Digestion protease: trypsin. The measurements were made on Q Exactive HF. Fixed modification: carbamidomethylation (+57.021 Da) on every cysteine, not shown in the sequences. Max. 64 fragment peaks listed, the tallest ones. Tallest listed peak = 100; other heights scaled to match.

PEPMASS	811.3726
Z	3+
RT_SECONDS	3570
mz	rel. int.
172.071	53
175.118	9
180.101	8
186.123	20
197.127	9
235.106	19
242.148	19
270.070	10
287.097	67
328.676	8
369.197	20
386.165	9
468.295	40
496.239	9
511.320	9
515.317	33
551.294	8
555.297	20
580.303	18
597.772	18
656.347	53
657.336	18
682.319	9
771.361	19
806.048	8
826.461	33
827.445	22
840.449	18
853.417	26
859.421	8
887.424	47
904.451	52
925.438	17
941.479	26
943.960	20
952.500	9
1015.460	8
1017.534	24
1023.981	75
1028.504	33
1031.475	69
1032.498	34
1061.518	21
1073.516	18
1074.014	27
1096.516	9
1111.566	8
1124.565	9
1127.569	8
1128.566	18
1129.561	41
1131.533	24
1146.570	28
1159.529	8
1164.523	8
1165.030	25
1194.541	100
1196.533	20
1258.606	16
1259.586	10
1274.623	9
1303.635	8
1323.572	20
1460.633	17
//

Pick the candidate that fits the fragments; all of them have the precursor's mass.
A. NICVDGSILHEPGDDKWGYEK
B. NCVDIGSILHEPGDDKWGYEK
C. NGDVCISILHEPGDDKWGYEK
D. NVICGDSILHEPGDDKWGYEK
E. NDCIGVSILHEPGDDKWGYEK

Candidate C: NGDVCISILHEPGDDKWGYEK. Matched b and y ion counts: 9 for A, 9 for B, 15 for C, 9 for D and 9 for E.

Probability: 0.90
Assigned peaks:
m/z 1194.541: y10
m/z 1023.981: y17++
m/z 287.097: b3
m/z 172.071: b2
m/z 887.424: y15++
m/z 1074.014: y18++ isotope
m/z 943.960: y16++
m/z 1323.572: y11
m/z 1073.516: y18++
m/z 597.772: y10++
m/z 925.438: y7
m/z 1460.633: y12
m/z 270.070: b3-NH3
m/z 682.319: y5
m/z 496.239: y4
m/z 386.165: b4
m/z 1015.460: y17-NH3++
m/z 1159.529: y20++